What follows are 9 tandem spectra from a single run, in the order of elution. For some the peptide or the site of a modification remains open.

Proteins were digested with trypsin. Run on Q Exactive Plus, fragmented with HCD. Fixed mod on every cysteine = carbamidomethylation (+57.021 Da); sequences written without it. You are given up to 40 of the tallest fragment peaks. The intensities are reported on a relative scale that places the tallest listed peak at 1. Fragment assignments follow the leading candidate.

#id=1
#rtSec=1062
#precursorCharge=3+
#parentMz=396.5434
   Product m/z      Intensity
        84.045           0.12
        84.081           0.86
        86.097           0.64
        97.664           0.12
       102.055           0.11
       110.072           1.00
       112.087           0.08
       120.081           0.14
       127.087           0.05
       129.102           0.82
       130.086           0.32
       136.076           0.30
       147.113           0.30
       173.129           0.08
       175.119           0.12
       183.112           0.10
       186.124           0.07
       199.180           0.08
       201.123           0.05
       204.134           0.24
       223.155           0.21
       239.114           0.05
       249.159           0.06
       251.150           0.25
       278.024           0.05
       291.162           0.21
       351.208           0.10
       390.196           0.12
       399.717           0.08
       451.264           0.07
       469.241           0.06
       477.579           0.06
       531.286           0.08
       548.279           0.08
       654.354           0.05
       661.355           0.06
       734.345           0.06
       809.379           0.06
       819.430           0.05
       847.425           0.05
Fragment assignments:
147.113: y1 +K
204.134: y2 +G
390.196: y4 +GE
469.241: y8²⁺
251.150: b2 +HL
399.717: b6²⁺
129.102: y1-H2O
130.086: y1-NH3
186.124: y2-H2O
223.155: a2
548.279: internal IYRD
84.045: imm E-H2O
84.081: imm K-NH3
86.097: imm L/I
102.055: imm E
110.072: imm H
112.087: imm R-NH3
136.076: imm Y
Rank 1: HLIYRDGEGK (strong, 85%); or something unlisted (very weak, 15%)
Calculated monoisotopic mass: 1186.6095 Da; Measured neutral mass: 1186.608 Da

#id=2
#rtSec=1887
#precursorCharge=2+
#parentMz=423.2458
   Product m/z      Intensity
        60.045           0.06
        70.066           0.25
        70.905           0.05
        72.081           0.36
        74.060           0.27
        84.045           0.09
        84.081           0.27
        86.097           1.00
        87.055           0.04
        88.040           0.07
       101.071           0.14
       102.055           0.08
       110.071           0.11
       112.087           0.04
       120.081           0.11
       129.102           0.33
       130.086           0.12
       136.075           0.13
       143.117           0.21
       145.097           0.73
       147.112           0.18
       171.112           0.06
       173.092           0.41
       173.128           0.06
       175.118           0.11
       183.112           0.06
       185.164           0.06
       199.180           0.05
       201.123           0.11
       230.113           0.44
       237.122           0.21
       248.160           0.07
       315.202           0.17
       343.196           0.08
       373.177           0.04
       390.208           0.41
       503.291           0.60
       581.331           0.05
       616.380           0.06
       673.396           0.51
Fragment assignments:
175.118: y1 +R
390.208: y4 +GTG
503.291: y5 +I
616.380: y6 +I
673.396: y7 +G
173.092: b2 +TA
230.113: b3 +G
343.196: b4 +I
74.060: a1
145.097: a2
315.202: a4
143.117: internal GI-CO
171.112: internal GI
86.097: imm L/I
112.087: imm R-NH3
Rank 1: TAGIIGTGR (strong, 85%); or something unlisted (very weak, 15%)
Calculated monoisotopic mass: 844.4767 Da; Measured neutral mass: 844.477 Da

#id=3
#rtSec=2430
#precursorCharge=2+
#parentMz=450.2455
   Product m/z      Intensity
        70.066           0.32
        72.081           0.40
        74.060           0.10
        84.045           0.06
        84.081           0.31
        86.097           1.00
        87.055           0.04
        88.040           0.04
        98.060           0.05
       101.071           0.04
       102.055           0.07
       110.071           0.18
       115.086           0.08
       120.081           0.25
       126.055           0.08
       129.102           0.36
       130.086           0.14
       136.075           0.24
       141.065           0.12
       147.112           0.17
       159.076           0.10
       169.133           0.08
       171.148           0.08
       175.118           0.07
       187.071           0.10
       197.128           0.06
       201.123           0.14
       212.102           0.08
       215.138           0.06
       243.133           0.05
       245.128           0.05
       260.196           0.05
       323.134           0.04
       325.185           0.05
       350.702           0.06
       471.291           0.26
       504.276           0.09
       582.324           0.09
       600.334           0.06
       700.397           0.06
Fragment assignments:
147.112: y1 +K
260.196: y2 +L
471.291: y4 +PN
600.334: y5 +E
187.071: b2 +AD
129.102: y1-H2O
130.086: y1-NH3
582.324: y5-H2O
159.076: a2
212.102: internal PN
215.138: internal IE-CO
243.133: internal IE
325.185: internal PNL
70.066: imm P
84.045: imm E-H2O
84.081: imm K-NH3
86.097: imm L/I
87.055: imm N
88.040: imm D
102.055: imm E
Rank 1: ADIEPNLK (strong, 90%)
Calculated monoisotopic mass: 898.4760 Da; Measured neutral mass: 898.476 Da

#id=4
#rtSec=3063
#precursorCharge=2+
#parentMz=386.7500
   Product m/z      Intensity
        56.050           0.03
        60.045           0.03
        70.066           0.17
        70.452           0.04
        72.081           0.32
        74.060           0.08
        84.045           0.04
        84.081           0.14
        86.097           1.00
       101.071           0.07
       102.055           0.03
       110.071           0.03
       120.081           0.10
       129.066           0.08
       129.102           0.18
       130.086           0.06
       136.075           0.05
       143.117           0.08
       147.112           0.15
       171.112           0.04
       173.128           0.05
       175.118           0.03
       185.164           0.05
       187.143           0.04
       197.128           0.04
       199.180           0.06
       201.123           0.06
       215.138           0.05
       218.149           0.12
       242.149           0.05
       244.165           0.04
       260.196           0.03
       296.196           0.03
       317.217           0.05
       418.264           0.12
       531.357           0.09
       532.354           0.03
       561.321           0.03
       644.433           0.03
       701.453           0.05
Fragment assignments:
147.112: y1 +K
218.149: y2 +A
317.217: y3 +V
418.264: y4 +T
644.433: y6 +LL
701.453: y7 +G
129.066: b2 +AG
242.149: b3 +L
129.102: y1-H2O
130.086: y1-NH3
201.123: y2-NH3
101.071: a2
143.117: internal GL-CO
171.112: internal GL
187.143: internal LT-CO
197.128: internal LT-H2O
215.138: internal LT
72.081: imm V
74.060: imm T
84.081: imm K-NH3
86.097: imm L/I
Rank 1: AGLLTVAK (strong, 95%)
Calculated monoisotopic mass: 771.4854 Da; Measured neutral mass: 771.485 Da

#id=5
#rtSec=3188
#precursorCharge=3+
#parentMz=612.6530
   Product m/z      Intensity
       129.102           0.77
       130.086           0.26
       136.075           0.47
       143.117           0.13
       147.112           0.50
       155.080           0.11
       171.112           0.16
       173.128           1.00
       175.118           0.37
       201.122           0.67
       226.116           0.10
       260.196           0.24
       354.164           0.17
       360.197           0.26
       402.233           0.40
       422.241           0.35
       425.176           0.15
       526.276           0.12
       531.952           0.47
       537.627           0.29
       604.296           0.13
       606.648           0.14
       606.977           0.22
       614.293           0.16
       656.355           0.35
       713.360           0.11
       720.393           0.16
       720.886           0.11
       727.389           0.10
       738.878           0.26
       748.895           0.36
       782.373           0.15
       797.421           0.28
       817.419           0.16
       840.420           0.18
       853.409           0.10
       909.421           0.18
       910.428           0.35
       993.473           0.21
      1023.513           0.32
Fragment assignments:
175.118: y1 +R
360.197: y3 +NA
422.241: y7²⁺
537.627: y14³⁺
993.473: b9
738.878: b13²⁺
614.293: y5-NH3
713.360: y6-NH3
656.355: y11-NH3²⁺
720.393: y12-NH3²⁺
748.895: y13-NH3²⁺
797.421: y14-NH3²⁺
606.648: p-H2O³⁺
606.977: p-NH3³⁺
Rank 1: (pyro)-QNPGQSRLELVRDNAR (weak, 50%); or something unlisted (weak, 50%)
Measured neutral mass: 1834.937 Da

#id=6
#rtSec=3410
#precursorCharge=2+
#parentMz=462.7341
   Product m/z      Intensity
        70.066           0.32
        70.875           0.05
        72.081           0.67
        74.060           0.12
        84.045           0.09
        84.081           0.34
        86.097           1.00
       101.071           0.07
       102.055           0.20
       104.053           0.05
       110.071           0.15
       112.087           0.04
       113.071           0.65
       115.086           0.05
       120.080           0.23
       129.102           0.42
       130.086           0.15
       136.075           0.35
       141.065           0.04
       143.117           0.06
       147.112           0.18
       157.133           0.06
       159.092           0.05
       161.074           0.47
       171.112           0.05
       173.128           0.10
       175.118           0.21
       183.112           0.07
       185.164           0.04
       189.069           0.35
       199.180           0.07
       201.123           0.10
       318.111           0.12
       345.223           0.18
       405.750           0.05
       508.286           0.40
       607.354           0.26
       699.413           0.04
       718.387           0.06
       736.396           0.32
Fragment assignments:
175.118: y1 +R
345.223: y3 +GI
508.286: y4 +Y
607.354: y5 +V
736.396: y6 +E
189.069: b2 +GM
318.111: b3 +E
718.387: y6-H2O
161.074: a2
143.117: internal GI-CO
171.112: internal GI
72.081: imm V
84.045: imm E-H2O
86.097: imm L/I
102.055: imm E
104.053: imm M
112.087: imm R-NH3
136.075: imm Y
Rank 1: GMEVYGIR (strong, 85%); or something unlisted (very weak, 15%)
Calculated monoisotopic mass: 923.4535 Da; Measured neutral mass: 923.454 Da

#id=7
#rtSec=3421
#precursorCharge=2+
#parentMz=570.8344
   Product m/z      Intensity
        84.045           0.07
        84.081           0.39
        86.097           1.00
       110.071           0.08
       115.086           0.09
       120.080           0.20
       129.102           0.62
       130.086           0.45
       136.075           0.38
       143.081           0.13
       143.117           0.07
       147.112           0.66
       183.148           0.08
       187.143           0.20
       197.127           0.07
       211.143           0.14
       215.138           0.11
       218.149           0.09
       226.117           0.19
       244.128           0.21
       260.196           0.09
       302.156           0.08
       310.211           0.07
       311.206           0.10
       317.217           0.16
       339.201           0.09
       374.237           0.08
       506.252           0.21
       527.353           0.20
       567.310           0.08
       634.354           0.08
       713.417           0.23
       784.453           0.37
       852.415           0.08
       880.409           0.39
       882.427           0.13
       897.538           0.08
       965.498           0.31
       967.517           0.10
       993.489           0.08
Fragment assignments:
147.112: y1 +K
218.149: y2 +A
317.217: y3 +V
527.353: y5 +PI
713.417: y7 +GE
784.453: y8 +A
897.538: y9 +L
143.081: b2 +AA
244.128: b3 +T
129.102: y1-H2O
130.086: y1-NH3
226.117: b3-H2O
339.201: b4-H2O
115.086: a2
183.148: internal PI-CO
187.143: internal TL-CO
197.127: internal TL-H2O
211.143: internal PI
215.138: internal TL
310.211: internal PIV
84.045: imm E-H2O
84.081: imm K-NH3
86.097: imm L/I
Rank 1: AATLAGEPIVAK (very strong, 99%)
Calculated monoisotopic mass: 1139.6550 Da; Measured neutral mass: 1139.654 Da

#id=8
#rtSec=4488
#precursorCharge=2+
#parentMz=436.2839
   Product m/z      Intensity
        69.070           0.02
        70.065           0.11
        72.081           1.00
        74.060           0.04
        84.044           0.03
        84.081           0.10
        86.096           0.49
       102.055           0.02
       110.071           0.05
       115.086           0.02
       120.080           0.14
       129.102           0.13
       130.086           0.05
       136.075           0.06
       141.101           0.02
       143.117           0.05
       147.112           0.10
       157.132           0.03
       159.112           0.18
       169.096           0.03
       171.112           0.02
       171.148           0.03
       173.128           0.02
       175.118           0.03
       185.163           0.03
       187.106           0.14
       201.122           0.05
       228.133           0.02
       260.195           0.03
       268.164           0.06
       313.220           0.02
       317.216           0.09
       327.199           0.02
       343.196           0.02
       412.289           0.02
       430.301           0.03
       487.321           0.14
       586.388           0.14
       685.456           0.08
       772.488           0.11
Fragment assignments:
147.112: y1 +K
260.195: y2 +L
317.216: y3 +G
430.301: y4 +I
487.321: y5 +G
586.388: y6 +V
685.456: y7 +V
772.488: y8 +S
187.106: b2 +VS
129.102: y1-H2O
130.086: y1-NH3
412.289: y4-H2O
169.096: b2-H2O
268.164: b3-H2O
159.112: a2
143.117: internal GI-CO
171.112: internal GI
228.133: internal GIG
327.199: internal VGIG
343.196: internal SVVG
72.081: imm V
84.081: imm K-NH3
86.096: imm L/I
Rank 1: VSVVGIGLK (very strong, 99%)
Calculated monoisotopic mass: 870.5539 Da; Measured neutral mass: 870.553 Da

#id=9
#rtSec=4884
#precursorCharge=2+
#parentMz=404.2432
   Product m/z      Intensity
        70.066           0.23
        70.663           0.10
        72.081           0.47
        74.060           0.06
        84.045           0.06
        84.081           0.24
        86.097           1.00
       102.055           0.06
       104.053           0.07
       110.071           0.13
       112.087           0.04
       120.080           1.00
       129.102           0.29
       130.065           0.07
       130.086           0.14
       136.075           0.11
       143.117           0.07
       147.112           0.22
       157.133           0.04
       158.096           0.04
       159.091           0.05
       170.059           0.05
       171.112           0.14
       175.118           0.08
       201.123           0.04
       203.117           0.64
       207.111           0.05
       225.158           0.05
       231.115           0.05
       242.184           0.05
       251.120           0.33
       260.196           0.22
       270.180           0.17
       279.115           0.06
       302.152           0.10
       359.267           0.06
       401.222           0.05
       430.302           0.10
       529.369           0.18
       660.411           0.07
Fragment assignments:
147.112: y1 +K
260.196: y2 +L
359.267: y3 +V
430.302: y4 +A
529.369: y5 +V
660.411: y6 +M
279.115: b2 +FM
129.102: y1-H2O
130.086: y1-NH3
242.184: y2-H2O
251.120: a2
143.117: internal VA-CO
171.112: internal VA
231.115: internal MV
270.180: internal VAV
302.152: internal MVA
401.222: internal MVAV
72.081: imm V
84.081: imm K-NH3
86.097: imm L/I
104.053: imm M
120.080: imm F
Rank 1: FMVAVLK (strong, 95%)
Calculated monoisotopic mass: 806.4724 Da; Measured neutral mass: 806.472 Da